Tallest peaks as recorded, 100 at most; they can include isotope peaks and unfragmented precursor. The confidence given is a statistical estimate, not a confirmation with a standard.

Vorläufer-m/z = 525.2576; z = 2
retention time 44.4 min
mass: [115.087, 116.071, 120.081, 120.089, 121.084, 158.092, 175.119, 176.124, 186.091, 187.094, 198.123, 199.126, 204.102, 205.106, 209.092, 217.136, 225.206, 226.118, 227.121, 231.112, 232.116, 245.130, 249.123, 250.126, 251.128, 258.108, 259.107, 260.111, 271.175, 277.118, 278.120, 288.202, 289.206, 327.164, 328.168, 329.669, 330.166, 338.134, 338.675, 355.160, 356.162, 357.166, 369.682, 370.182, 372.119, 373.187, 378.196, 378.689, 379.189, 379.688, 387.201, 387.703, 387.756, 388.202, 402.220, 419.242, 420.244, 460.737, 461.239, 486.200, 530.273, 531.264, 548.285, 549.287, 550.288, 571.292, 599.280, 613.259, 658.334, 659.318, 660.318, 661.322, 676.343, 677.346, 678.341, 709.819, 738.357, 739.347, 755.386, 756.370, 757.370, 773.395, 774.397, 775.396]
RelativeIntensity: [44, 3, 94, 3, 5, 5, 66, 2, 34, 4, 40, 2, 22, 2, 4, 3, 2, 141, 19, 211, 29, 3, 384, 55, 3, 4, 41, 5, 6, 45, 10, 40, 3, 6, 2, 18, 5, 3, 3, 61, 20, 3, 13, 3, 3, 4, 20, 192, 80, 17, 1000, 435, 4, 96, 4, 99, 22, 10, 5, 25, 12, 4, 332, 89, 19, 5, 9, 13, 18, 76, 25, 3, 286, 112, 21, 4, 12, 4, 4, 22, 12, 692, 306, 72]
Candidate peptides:
* EFPQEMLR (almost certain)
Modified residues: none
Formula: C46H72N12O14S
Cleavages seen: 7 of 7
Protein match: E3 ubiquitin-protein ligase PHF7 (PHF7, Q9BWX1)
Location: 212-219
Neutral mass: 1048.501 Da
Ions assigned: 387.201 = y6^2; 773.395 = y6; 387.703 = y6^2+i; 249.123 = a2; 548.285 = y4; 774.397 = y6+i; 676.343 = y5; 378.689 = y6-NH3^2; 226.118 = int. PQ; 677.346 = y5+i; 419.242 = y3; 388.202 = y6^2+2i; 120.081 = imm F; 549.287 = y4+i; 379.189 = y6-NH3^2+i; 659.318 = y5-NH3; 775.396 = y6+2i; 175.119 = y1; 355.160 = int. PQE; 250.126 = a2+i; 277.118 = b2; 259.107 = b2-H2O; 198.123 = int. PQ-CO; 288.202 = y2; 486.200 = int. PQEM; 660.318 = y5-NH3+i; 420.244 = y3+i; 756.370 = y6-NH3; 378.196 = y6-H2O^2; 356.162 = int. PQE+i; 550.288 = y4+2i; 227.121 = int. PQ+i; 658.334 = y5-H2O; 329.669 = y5-H2O^2; 379.688 = y6-NH3^2+2i; 613.259 = b5-H2O; 530.273 = y4-H2O; 757.370 = y6-NH3+i; 460.737 = y7^2; 278.120 = b2+i; 599.280 = int. PQEML; 271.175 = y2-NH3; 158.092 = y1-NH3; 260.111 = b2-H2O+i; 121.084 = imm F+i; 461.239 = y7^2+i; 373.187 = int. FPQ; 755.386 = y6-H2O; 258.108 = int. QE; 402.220 = y3-NH3; 289.206 = y2+i; 357.166 = int. PQE+2i; 338.675 = y5^2; 245.130 = int. FP; 661.322 = y5-NH3+2i; 251.128 = a2+2i; 199.126 = int. PQ-CO+i; 176.124 = y1+i

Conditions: The sample derives from Homo sapiens. Protease used: trypsin. Ion dissociation was performed by HCD.